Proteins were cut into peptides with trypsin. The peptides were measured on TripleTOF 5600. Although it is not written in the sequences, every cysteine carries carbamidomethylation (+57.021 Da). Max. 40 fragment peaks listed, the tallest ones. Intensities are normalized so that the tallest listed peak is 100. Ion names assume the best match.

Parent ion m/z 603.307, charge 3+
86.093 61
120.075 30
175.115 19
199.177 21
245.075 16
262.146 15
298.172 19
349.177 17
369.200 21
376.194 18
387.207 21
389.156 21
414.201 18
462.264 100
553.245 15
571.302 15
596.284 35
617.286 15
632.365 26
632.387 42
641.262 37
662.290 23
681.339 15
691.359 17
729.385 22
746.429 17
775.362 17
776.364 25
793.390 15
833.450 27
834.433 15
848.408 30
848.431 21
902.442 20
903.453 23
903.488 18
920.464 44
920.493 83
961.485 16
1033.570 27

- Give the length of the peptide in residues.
  The peptide is 17 residues long.

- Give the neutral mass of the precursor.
  That works out to 1806.899 Da: (m/z − 1.00728) × 3.

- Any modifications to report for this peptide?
  No reportable modification.

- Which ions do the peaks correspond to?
  262.146  y2
298.172  b3-H2O
349.177  y3
387.207  internal-CLI
462.264  y4
632.365  y6
662.290  b6
729.385  y7-NH3
746.429  y7
775.362  b7
833.450  y8
903.453  y9-NH3
920.493  y9
1033.570  y10

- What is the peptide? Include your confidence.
  TTLADCLISSNGIISSR - near certain

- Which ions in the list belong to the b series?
  b6 and b7.